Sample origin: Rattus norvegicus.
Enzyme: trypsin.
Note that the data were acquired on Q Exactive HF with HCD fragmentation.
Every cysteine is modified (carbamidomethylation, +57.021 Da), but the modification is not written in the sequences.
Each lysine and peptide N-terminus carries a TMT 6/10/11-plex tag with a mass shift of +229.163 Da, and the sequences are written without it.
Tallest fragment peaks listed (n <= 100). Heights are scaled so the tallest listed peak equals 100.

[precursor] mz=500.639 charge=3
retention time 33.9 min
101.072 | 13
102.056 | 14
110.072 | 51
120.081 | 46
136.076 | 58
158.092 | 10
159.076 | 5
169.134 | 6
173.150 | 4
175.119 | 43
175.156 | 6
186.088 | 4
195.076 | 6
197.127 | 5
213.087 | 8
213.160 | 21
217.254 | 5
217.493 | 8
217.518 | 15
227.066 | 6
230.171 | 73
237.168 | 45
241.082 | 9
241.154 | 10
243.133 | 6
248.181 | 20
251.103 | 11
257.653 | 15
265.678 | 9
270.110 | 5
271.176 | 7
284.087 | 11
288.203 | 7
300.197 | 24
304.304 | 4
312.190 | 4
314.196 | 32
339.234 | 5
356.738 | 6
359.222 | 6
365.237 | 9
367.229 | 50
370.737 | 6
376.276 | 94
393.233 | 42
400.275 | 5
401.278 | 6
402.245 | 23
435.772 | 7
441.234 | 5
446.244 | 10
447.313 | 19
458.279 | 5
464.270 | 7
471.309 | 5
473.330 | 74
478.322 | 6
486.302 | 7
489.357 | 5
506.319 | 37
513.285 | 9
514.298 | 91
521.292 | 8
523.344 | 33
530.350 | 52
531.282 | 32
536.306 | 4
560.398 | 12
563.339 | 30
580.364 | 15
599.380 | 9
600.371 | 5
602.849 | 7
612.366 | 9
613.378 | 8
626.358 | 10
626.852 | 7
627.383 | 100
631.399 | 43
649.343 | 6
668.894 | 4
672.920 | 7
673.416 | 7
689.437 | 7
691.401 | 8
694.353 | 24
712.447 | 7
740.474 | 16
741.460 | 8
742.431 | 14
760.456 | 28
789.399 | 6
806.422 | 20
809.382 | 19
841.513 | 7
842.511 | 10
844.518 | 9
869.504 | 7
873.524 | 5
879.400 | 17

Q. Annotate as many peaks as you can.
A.
  102.06 immonium E
  110.07 immonium H
  120.08 immonium F
  159.08 TG internal
  230.17 tag ion
  237.17 y2++
  243.13 IE internal
  257.65 b2++
  265.68 y3++
  314.20 b3++
  339.23 a1+
  367.23 b1+
  370.74 b4++
  376.28 y1+
  473.33 y2+
  486.30 a2+
  514.30 b2+
  530.35 y3+
  627.38 b3+
  631.40 y4+
  742.43 y5-H2O+
  841.51 a5+
  869.50 b5+
  873.52 y6+

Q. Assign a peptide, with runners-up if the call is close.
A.
1. HFLIETGPK: confident, 99%
Probably co-isolated: YLGQDYENLR/3 at m/z 500.60, with y1+ 175.12, y2+ 288.20, y3+ 402.25, b2+ 506.32, b3+ 563.34, b4+ 691.40, y5+ 694.35, b5+ 806.42, y6+ 809.38